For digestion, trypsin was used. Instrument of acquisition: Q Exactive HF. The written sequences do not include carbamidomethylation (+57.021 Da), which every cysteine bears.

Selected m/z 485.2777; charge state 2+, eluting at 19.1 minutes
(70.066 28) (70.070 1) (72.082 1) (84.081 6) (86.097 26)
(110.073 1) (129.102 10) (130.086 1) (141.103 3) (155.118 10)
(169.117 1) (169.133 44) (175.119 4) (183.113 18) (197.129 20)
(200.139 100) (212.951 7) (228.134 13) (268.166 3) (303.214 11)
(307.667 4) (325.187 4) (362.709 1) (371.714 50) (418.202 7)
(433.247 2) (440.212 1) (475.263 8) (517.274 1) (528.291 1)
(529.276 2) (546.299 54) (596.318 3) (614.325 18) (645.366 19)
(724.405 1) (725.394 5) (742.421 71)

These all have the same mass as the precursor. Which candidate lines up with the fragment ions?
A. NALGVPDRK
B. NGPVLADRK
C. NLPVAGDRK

The answer is C.

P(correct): 99%
Interpreted peaks: P immonium at 70.066 | V immonium at 72.082 | K-NH3 immonium at 84.081 | L/I immonium at 86.097 | y1-H2O at 129.102 | y1-NH3 at 130.086 | internal-PV-CO at 169.133 | internal-PV at 197.129 | a2 at 200.139 | b2 at 228.134 | internal-PVA at 268.166 | y2 at 303.214 | b3 at 325.187 | y7-H2O^2 at 362.709 | y7^2 at 371.714 | internal-PVAGD at 440.212 | y4 at 475.263 | y5-H2O at 528.291 | y5-NH3 at 529.276 | y5 at 546.299 | internal-PVAGDR at 596.318 | y6 at 645.366 | y7-H2O at 724.405 | y7-NH3 at 725.394 | y7 at 742.421